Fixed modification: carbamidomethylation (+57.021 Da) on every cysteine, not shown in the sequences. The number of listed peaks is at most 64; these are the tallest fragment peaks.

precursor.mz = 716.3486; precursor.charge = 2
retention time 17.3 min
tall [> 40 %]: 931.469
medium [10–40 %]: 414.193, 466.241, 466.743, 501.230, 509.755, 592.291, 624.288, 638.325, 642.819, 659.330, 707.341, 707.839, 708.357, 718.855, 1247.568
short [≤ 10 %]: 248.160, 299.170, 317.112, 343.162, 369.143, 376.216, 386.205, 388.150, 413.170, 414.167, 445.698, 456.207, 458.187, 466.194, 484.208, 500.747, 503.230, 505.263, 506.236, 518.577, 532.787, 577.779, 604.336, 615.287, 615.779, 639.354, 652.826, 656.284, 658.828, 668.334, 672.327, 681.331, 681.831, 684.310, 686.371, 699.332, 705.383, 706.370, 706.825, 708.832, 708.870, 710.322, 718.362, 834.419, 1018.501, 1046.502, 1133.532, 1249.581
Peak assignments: 248.16 (y2), 299.17 (b3), 343.16 (internal-LND), 376.22 (y3), 386.21 (a4), 414.19 (b4), 466.24 (y8^2), 484.21 (b5-NH3), 500.75 (y9-H2O^2), 501.23 (b5), 505.26 (y4), 509.76 (y9^2), 592.29 (y5), 615.29 (y11-H2O^2), 615.78 (y11-NH3^2), 624.29 (y11^2), 672.33 (y12-NH3^2), 705.38 (y6), 707.34 (p-H2O^2), 707.84 (p-NH3^2), 834.42 (y7), 931.47 (y8), 1018.50 (y9), 1133.53 (y10), 1247.57 (y11)
Sequence: ALNDSPEISEQTK (prob. 99%)
Modified residues: none
Monoisotopic mass: 1430.6889 Da
Mass error: -4.4 ppm
Intensity explained: 56%
Precursor neutral mass: 1430.683 Da
Order not fixed by the main ion series: A1-L2, T12-K13

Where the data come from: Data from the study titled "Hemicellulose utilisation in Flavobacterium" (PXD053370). Species sampled: Flavobacterium sp. F52. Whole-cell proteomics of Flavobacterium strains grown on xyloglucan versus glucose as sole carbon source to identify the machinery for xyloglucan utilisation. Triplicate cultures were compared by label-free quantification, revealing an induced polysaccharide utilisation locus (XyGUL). Recorded for this sample: strain: DSM2064 (UW101); material: whole cells; medium: minimal A medium with glucose. Digestion enzyme: trypsin. For these measurements the instrument was Orbitrap Fusion.